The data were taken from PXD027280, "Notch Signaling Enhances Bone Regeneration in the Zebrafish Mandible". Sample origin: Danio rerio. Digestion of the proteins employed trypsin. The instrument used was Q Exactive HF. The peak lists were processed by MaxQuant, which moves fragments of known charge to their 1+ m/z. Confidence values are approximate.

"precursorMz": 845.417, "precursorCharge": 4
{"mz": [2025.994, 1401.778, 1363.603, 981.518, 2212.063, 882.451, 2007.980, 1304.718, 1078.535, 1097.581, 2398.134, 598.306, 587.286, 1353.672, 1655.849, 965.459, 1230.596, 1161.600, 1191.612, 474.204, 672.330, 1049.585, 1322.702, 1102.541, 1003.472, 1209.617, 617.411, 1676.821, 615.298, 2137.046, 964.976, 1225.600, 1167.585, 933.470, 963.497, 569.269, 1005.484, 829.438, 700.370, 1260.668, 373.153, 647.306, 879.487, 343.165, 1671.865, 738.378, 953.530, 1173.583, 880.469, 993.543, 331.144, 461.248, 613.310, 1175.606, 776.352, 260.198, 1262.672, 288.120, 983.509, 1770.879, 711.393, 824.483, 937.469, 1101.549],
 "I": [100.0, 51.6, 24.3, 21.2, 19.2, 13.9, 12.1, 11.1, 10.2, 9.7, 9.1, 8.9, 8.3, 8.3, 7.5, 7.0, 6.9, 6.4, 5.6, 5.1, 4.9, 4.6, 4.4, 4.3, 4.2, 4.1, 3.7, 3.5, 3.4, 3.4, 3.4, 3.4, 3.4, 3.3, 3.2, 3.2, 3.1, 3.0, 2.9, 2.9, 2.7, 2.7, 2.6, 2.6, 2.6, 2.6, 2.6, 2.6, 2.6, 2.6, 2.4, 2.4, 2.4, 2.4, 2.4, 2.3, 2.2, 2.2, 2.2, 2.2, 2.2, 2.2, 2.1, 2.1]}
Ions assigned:
- int WGE, 373.153
- y_4, 461.248
- y_5, 598.306
- b_5, 615.298
- y_6, 711.393
- y_7, 824.483
- b_8, 882.451
- a_9, 953.530
- b_9-H2O, 963.497
- y_17++, 964.976
- b_9, 981.518
- y_9-H2O, 1097.581
- b_10, 1167.585
- y_10, 1262.672
- b_12, 1353.672
- y_14, 1655.849
- y_15, 1770.879
- y_18-H2O, 2007.980
- y_18, 2025.994
- y_19-H2O, 2137.046
- y_20, 2212.063
- y_21, 2398.134
Shortlist: {"VNYHTGPIVWGEPGTN(deam)GQHAFYQLIHQGTR": "90%"}
Modifications: deamidation on N16 | Intensity explained: 51% | Bond coverage: 13 of 29 | Residues the ladder does not order: V1-T5, G6-I8, G11-E12, G14-T15, G17-A20, F21-Q23, Q27-R30